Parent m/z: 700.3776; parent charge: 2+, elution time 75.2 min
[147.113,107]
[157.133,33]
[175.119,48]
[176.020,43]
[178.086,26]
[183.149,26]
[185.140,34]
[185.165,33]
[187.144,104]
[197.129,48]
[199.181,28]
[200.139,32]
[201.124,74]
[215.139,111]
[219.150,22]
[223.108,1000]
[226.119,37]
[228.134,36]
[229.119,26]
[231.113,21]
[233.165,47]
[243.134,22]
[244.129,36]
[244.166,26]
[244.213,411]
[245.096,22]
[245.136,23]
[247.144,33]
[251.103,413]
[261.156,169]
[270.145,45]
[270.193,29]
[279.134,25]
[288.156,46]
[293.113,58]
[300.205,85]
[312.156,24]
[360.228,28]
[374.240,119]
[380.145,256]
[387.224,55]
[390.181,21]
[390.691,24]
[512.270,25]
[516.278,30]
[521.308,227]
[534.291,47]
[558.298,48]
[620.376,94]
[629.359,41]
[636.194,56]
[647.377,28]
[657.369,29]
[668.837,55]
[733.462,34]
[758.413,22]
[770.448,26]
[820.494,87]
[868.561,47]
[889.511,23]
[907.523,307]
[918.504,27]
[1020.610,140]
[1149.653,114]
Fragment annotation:
ion	m/z
a2	223.108
b2	251.103
y8	907.523
b3	380.145
y4	521.308
y2	261.156
y9	1020.610
y3	374.240
y10	1149.653
internal EI-CO	215.139
y1	147.113
y5	620.376
y7	820.494
internal IS	201.124
internal YE	293.113
internal SSLV	387.224
internal ISS	288.156
internal ISS-H2O	270.145
y2-NH3	244.129
internal LN	228.134
y6	733.462
internal VF	247.144
internal LN-CO	200.139
internal LVF	360.228
y8-H2O	889.511
internal EI	243.134
internal VF-CO	219.150
Best candidate: SYEISSLVFLNK
ID confidence: very high, 99%
Modifications: none | Molecular formula: C65H102N14O20 | Mass error: +0.8 ppm | Share of listed intensity explained: 68% | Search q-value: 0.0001 | Protein: Dolichyl-diphosphooligosaccharide--protein glycosyltransferase subunit 1 (EHI_029540, C4M7V5) | Position in protein: 57-68 | Taxon: Entamoeba histolytica | Residues the ladder does not order: S1-Y2

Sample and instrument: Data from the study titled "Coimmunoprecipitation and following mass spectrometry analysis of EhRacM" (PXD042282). The sample is from Entamoeba histolytica HM-1:IMSS. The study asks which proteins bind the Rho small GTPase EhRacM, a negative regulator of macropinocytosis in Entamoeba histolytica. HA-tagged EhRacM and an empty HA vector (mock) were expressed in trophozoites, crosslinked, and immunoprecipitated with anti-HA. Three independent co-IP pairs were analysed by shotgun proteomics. The sample: strain: HM-1:IMSS; material: trophozoites; genotype: empty vector (pEhEx-HA mock); treatment: DSP crosslinking; medium: BIS medium; extract: anti-HA co-immunoprecipitation eluate. Digestion enzyme: trypsin. Note that the instrument was Orbitrap Fusion Lumos.